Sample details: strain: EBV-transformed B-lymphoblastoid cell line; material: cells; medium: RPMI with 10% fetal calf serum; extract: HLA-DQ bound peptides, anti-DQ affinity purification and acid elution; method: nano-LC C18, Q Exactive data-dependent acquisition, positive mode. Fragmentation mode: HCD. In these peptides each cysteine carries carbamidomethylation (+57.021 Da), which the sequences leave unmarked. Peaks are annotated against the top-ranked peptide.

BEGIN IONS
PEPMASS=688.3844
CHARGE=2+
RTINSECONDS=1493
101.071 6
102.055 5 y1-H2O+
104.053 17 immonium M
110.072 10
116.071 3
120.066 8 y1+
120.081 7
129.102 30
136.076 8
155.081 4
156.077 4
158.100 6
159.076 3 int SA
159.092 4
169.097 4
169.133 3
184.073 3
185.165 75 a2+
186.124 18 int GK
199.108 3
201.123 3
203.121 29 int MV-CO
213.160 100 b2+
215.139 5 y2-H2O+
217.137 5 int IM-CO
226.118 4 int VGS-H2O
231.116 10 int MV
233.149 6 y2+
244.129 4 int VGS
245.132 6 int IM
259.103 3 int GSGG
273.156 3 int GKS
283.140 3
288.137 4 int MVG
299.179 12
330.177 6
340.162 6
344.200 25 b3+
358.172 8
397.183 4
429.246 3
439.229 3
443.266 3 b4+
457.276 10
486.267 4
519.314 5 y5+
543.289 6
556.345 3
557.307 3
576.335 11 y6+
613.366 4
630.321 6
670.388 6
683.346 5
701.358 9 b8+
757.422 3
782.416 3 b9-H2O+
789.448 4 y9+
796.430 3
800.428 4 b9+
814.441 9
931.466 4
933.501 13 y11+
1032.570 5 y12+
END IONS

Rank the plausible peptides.
- VIMVGSGGVGKSALT	very high